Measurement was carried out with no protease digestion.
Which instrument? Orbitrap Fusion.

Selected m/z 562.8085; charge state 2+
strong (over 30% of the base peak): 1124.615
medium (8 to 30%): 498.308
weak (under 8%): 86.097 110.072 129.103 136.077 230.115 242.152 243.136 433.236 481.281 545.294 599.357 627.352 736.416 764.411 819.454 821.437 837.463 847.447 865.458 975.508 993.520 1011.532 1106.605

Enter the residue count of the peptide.
A total of 9 residues.

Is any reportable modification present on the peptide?
No.

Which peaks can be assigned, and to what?
b4 498.308, b5 627.352, b6 764.411, b7 865.458, b7^2 433.236, b8 993.520, y2-H2O 242.152, y2-NH3 243.136, b4-NH3 481.281, b7-H2O 847.447, b8-H2O 975.508, a5 599.357, a6 736.416, a7 837.463, precursor 1124.615, immonium L/I 86.097, immonium H 110.072

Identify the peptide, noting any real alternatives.
1) RLIDEHTQL	99%

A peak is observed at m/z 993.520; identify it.
Identity of m/z 993.520: b8 - the first 8 residues (RLIDEHTQ), charge 1+.

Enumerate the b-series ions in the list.
b4, b5, b6, b7 and b8.

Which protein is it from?
Kalirin (KALRN, O60229), residues 225 to 233.

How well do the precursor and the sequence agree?
m/z calculated: 562.8066. Resulting error: +3.4 ppm.